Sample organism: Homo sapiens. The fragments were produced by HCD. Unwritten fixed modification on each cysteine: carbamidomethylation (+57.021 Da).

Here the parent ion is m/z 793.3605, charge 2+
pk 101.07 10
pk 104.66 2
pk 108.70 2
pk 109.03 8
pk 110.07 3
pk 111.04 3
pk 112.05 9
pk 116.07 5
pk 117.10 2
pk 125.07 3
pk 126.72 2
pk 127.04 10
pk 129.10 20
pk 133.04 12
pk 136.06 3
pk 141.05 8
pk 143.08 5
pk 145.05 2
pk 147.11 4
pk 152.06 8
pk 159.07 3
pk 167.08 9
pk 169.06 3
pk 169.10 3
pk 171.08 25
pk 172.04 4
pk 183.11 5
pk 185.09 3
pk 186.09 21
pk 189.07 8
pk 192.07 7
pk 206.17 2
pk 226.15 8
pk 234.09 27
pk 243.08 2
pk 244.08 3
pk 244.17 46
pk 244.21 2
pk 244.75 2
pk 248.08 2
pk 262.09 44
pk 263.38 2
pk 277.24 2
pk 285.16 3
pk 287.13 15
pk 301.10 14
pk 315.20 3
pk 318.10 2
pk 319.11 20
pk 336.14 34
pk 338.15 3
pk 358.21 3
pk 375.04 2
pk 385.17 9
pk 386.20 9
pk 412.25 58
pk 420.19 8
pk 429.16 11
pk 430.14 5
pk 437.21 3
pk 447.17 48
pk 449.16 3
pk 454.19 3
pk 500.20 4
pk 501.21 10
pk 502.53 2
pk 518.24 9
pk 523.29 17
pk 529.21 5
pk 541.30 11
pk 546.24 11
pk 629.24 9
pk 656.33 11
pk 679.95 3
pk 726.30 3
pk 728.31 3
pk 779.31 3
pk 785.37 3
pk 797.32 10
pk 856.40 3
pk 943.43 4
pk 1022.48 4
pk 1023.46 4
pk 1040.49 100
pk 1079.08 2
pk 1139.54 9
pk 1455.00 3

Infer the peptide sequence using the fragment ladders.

The 2+ precursor ion, m/z 793.3605, has neutral mass 1584.706 Da.

With water plus a proton (19.018) as the starting point, the y ladder from the C-terminus reads:
y1 147.11: +128.09 = K
y2 244.17: +97.06 = P
y3 315.20: +71.03 = A
y4 412.25: +97.05 = P
y5 541.30: +129.05 = E
y6 656.33: +115.03 = D
y7 785.37: +129.04 = E
y8 856.40: +71.03 = A
y9 943.43: +87.03 = S
y10 1040.49: +97.06 = P
Beyond the last y ion, up to the whole peptide (MH+): 545.22 = unidentified residues

Here is the b series, read from the N-terminus and starting from a proton (1.007):
b2 262.09: +261.08 = a gap that fits C(+57.02) + T, or M(+15.99) + N (order open)
b3 319.11: +57.02 = G
b4 447.17: +128.06 = Q
b5 546.24: +99.07 = V

Result: [gap 261.08]GQVPSAEDEPAPK, incomplete where a mass is shown.

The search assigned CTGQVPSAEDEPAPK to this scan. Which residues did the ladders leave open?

Gap 261.08 -> C[Carbamidomethyl]T (261.078)
Total: 1584.709 Da calculated, 1584.706 Da from the precursor.

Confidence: almost certain, 99%
Interpreted peaks:
| m/z | ion |
|---|---|
| 101.07 | imm(Q) |
| 129.10 | y1-H2O |
| 133.04 | a1 |
| 147.11 | y1 |
| 167.08 | int PS-H2O |
| 169.10 | int PA |
| 185.09 | int PS |
| 186.09 | int GQ |
| 226.15 | y2-H2O |
| 234.09 | a2 |
| 244.08 | b2-H2O |
| 244.17 | y2 |
| 262.09 | b2 |
| 285.16 | int GQV |
| 287.13 | int TGQ |
| 301.10 | b3-H2O |
| 315.20 | y3 |
| 319.11 | b3 |
| 385.17 | int PSAE |
| 386.20 | int TGQV |
| 412.25 | y4 |
| 420.19 | y8-NH3++ |
| 429.16 | b4-H2O |
| 430.14 | b4-NH3 |
| 447.17 | b4 |
| 500.20 | int PSAED |
| 518.24 | a5 |
| 523.29 | y5-H2O |
| 529.21 | b5-NH3 |
| 541.30 | y5 |
| 546.24 | b5 |
| 629.24 | int PSAEDE |
| 656.33 | y6 |
| 785.37 | y7 |
| 856.40 | y8 |
| 943.43 | y9 |
| 1022.48 | y10-H2O |
| 1023.46 | y10-NH3 |
| 1040.49 | y10 |